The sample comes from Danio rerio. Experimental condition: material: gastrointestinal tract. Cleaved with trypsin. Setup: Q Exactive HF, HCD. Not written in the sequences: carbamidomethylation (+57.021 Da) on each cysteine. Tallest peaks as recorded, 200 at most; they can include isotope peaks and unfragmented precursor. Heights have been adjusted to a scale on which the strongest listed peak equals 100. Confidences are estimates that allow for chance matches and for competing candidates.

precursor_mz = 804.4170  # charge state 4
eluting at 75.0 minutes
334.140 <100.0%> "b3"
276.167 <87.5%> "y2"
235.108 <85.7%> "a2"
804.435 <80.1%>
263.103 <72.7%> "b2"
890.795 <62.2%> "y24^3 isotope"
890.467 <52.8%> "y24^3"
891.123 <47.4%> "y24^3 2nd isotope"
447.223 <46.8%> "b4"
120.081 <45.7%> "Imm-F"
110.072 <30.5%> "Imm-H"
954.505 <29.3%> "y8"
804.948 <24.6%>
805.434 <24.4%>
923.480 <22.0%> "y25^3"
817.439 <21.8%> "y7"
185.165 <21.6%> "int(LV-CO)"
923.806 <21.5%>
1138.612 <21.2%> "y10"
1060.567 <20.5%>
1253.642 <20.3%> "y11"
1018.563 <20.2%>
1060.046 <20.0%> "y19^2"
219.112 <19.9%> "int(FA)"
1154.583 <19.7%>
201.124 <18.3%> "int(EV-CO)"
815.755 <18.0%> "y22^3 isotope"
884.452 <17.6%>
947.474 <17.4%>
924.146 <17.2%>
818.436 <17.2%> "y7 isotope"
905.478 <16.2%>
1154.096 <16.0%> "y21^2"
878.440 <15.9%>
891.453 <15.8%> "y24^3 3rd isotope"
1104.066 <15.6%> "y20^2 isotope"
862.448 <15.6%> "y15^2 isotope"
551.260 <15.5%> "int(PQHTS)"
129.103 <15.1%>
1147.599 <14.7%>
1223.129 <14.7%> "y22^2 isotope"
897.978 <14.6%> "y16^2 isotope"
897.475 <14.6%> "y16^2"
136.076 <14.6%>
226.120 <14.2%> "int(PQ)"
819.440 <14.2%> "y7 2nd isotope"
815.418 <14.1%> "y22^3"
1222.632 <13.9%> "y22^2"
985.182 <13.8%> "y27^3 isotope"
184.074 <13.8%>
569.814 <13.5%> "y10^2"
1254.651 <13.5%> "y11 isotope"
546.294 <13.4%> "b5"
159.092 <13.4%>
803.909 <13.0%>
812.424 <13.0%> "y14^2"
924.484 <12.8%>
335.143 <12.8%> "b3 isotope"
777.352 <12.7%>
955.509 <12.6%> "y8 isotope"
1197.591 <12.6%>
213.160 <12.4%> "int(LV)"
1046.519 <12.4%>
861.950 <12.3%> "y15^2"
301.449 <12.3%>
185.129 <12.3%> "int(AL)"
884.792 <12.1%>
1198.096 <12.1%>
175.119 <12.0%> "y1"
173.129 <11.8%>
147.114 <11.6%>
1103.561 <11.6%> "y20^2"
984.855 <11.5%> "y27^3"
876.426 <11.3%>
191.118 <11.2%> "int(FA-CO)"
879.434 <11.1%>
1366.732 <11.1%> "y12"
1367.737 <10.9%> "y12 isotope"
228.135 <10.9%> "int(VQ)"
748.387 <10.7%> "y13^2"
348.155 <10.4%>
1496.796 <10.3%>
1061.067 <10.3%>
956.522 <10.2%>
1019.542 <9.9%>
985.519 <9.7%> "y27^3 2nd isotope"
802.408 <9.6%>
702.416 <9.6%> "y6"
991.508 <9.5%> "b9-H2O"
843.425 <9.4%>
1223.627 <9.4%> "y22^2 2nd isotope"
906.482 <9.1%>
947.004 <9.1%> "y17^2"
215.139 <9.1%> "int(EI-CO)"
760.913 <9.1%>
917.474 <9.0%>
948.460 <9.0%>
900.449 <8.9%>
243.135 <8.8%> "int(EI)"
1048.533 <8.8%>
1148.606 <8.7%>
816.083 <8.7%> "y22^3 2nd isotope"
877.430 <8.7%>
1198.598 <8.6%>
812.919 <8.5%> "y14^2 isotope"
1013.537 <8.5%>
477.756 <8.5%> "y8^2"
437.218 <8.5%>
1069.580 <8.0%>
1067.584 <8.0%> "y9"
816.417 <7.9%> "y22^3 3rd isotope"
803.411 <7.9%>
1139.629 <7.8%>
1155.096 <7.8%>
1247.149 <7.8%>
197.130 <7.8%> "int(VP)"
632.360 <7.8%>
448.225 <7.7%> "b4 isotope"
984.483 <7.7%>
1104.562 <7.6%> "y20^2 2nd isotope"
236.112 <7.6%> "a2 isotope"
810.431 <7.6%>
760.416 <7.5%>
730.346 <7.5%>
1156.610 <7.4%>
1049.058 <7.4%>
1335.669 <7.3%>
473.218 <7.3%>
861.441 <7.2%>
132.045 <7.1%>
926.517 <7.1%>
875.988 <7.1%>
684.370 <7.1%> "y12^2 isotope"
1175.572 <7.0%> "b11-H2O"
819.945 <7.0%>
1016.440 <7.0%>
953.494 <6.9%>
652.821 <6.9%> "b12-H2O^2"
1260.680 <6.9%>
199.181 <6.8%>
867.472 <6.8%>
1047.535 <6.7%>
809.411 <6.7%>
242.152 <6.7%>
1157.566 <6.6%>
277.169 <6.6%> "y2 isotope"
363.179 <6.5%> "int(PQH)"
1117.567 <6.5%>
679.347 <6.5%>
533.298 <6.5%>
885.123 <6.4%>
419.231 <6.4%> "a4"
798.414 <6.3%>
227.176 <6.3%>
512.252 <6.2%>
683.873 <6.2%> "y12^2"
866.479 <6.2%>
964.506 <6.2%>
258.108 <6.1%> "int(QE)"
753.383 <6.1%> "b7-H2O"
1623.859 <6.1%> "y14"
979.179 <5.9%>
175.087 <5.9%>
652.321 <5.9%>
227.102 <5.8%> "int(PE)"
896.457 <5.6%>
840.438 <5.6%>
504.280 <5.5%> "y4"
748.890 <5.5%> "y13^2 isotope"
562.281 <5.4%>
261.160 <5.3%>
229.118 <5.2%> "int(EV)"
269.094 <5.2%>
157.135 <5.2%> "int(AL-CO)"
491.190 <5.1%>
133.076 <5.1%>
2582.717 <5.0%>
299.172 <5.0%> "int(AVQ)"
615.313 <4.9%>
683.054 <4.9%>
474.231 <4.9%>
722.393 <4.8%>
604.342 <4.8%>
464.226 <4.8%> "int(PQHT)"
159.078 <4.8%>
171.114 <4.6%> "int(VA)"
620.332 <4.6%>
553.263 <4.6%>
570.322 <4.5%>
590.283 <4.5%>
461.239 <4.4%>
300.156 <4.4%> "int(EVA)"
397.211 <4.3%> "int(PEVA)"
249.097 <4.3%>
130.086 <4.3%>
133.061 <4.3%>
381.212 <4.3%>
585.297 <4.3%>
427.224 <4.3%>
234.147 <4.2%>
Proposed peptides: {"DFALVPQHTSPEVAVQEIDALHDVVLDTR": "99%"}
Modified residues: none; Backbone bonds with an ion: 23 of 28; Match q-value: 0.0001; Source protein: Deoxyribonuclease-1 isoform X1 (dnase1, A0AC58ILR1); Location: 146-174; Organism: Danio rerio; Precursor neutral mass: 3213.639 Da